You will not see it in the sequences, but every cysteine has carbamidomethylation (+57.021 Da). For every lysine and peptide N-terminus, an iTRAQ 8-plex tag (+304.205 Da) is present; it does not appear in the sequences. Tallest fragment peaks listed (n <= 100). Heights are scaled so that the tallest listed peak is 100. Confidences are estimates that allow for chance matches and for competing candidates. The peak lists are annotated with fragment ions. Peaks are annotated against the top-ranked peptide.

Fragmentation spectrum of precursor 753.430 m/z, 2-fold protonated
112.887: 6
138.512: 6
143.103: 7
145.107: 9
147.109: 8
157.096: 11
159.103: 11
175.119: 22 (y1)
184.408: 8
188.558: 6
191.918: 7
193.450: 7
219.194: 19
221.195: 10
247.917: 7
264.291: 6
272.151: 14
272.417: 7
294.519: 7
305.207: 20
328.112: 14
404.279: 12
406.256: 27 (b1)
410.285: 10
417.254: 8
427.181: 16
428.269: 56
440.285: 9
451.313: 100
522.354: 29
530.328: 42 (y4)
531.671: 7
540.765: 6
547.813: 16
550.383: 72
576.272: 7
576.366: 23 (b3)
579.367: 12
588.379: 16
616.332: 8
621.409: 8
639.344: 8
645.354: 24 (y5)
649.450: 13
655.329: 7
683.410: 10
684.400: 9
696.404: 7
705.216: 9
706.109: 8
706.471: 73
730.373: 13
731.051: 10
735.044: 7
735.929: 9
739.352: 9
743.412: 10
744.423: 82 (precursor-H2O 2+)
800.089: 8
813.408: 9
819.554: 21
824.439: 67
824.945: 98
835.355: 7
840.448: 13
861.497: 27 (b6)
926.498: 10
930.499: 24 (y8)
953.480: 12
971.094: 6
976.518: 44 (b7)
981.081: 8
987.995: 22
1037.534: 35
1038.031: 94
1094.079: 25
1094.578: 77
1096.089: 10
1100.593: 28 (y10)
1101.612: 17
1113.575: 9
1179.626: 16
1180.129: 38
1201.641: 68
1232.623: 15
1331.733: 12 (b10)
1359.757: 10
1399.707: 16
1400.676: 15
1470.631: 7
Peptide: TGIGIDDILER
Estimated probability: 0.98
Calculated monoisotopic mass: 1504.8404 Da; Explained intensity: 19%; Bonds covered: 5 of 10; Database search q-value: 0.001

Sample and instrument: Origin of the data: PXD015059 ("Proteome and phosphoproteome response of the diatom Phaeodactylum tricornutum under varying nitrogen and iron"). Organism of origin: Phaeodactylum tricornutum. The sample: material: cells. Proteolysis: trypsin. Recorded on LTQ Orbitrap Velos.